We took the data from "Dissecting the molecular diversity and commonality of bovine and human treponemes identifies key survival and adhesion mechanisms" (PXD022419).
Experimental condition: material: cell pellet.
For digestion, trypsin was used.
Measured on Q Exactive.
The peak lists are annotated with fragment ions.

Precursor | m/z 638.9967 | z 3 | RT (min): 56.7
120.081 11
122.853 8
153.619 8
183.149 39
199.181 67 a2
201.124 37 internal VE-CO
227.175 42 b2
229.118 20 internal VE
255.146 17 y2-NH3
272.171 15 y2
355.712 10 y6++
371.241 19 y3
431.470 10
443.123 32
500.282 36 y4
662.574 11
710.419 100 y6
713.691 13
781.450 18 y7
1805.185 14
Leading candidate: LIVESGLM[Oxidation]DC[Carbamidomethyl]APIEVPR
Posterior probability: 0.90
Elemental formula: C82H139N21O27S2
Calculated monoisotopic mass: 1913.9591 Da
Precursor error: +4.8 ppm
Share of listed intensity explained: 72%
Backbone bonds with an ion: 6 of 16
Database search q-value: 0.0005
From protein: Glutaconate CoA-transferase subunit B (HMPREF9195_01432, A0AA87TER8)
Observed mass: 1913.968 Da